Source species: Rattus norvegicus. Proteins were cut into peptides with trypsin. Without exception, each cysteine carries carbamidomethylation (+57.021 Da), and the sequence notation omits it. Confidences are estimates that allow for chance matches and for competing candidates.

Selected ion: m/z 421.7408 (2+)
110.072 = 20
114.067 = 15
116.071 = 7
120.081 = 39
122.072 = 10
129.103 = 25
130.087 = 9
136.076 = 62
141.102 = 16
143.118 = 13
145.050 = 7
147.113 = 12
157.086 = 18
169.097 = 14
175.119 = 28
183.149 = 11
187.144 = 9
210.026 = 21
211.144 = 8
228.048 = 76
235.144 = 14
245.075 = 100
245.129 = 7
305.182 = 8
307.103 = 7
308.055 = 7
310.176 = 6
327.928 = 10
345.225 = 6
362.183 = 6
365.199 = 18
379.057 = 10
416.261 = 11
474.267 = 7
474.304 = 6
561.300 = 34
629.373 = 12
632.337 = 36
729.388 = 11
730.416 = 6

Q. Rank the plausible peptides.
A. LPASLGER (prob. 99%)

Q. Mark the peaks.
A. 175.12 is y1; 474.27 is y4; 561.30 is y5; 632.34 is y6; 729.39 is y7; 365.20 is y7++; 211.14 is b2; 183.15 is a2

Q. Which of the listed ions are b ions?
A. b2.

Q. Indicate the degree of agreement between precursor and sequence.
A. Calculated m/z 421.7402 implies an error of +1.5 ppm.

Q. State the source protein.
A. Ig-like domain-containing protein (A0ABK0LI92), residues 25 to 32 (other genes whose proteins hold it: 1).